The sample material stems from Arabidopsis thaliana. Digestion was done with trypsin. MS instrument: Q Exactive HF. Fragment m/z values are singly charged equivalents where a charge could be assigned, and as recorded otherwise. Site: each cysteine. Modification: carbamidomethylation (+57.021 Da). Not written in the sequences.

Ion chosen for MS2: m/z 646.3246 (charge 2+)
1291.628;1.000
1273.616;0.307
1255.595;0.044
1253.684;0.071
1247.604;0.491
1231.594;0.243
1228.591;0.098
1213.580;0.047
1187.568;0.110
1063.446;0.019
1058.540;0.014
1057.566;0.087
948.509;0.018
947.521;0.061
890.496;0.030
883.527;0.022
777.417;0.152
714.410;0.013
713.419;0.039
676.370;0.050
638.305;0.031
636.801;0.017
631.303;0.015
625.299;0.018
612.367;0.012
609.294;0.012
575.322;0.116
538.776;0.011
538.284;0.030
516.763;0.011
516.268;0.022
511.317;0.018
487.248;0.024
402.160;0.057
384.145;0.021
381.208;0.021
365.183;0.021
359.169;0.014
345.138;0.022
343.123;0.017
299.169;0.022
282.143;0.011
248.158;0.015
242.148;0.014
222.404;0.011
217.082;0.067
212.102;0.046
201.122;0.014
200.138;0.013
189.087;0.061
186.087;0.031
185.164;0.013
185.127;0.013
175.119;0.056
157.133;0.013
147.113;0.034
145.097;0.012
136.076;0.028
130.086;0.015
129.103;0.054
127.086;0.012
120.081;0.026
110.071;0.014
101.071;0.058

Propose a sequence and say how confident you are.
SEQGITTPLM(ox)AK 0.90

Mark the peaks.
147.113 = y1, 365.183 = y3, 575.322 = y5, 676.370 = y6, 777.417 = y7, 890.496 = y8, 947.521 = y9, 217.082 = b2, 345.138 = b3, 402.160 = b4, 129.103 = y1-H2O, 130.086 = y1-NH3, 200.138 = y2-H2O, 201.122 = y2-NH3, 612.367 = y6-CH4SO, 713.419 = y7-CH4SO, 883.527 = y9-CH4SO, 1057.566 = y10-H2O, 1058.540 = y10-NH3, 384.145 = b4-H2O, 189.087 = a2, 299.169 = int. QGI, 101.071 = imm(Q)

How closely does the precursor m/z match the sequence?
The calculated m/z is 646.3318, so the error is -11.1 ppm.

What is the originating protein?
DNA-damage-repair/toleration protein 111 (DRT111, P42698), residues 236 to 247 (other genes whose proteins hold it: 2).

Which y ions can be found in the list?
y1, y3, y5, y6, y7, y8 and y9.

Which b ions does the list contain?
b2, b3 and b4.